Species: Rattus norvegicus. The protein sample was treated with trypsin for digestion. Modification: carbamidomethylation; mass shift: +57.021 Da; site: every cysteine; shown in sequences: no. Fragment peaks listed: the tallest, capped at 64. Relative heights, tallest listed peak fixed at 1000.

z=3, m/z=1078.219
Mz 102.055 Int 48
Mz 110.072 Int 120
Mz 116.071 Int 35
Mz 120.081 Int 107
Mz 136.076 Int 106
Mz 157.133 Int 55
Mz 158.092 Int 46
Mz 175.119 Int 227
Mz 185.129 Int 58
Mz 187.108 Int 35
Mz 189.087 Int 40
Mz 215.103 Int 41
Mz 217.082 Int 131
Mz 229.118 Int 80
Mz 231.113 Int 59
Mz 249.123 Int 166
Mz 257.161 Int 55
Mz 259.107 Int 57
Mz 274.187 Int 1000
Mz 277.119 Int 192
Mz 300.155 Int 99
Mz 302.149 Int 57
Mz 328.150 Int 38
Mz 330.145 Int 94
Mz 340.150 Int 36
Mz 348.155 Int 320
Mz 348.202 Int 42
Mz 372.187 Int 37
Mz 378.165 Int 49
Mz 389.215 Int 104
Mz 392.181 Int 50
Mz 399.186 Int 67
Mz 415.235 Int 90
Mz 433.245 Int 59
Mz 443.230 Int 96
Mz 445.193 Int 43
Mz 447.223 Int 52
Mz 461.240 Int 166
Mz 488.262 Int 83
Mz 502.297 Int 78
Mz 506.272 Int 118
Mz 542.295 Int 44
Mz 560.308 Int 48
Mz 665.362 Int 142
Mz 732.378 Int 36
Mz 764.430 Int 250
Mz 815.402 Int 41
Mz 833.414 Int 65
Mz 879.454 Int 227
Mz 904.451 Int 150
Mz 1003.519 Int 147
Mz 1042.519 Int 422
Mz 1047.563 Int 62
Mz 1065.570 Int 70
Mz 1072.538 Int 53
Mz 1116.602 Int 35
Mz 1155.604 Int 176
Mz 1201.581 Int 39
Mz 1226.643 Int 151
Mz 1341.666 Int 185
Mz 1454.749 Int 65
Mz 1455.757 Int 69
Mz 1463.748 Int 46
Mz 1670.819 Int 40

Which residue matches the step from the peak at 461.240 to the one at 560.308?
Taking the difference yields 99.068, in agreement with valine (V), residue mass 99.068.

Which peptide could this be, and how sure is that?
EFAIVPLHSAPTEAVSEIDALYDVYLDVR (99%)

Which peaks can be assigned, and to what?
102.055: a1, 110.072: H immonium, 120.081: F immonium, 136.076: Y immonium, 157.133: int AI-CO, 158.092: y1-NH3, 175.119: y1, 185.129: int AI, 187.108: int VS, 189.087: int SE-CO, 215.103: int DV, 217.082: int SE, 229.118: int ID, 249.123: a2, 257.161: y2-NH3, 259.107: b2-H2O, 274.187: y2, 277.119: b2, 300.155: int EAV, 328.150: int PTE, 330.145: b3-H2O, 348.155: b3, 348.202: int PLH, 372.187: y3-NH3, 378.165: int YDV, 389.215: y3, 392.181: int LYD, 399.186: int APTE, 433.245: a4, 443.230: b4-H2O, 445.193: int SEID, 461.240: b4, 502.297: y4, 506.272: int PLHSA, 542.295: b5-H2O, 560.308: b5, 665.362: y5, 732.378: b14 2+, 764.430: y6, 879.454: y7, 1042.519: y8, 1047.563: b10-H2O, 1065.570: b10, 1072.538: p-NH3 3+, 1155.604: y9, 1226.643: y10, 1341.666: y11, 1454.749: y12, 1455.757: y12 isotope, 1463.748: b14, 1670.819: y14

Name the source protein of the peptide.
Deoxyribonuclease-1 (Dnase1, P21704), residues 149 to 177.

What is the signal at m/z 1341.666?
The signal at m/z 1341.666 is annotated y11: the last 11 residues (DALYDVYLDVR), charge 1+.

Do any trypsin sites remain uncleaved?
Zero missed sites.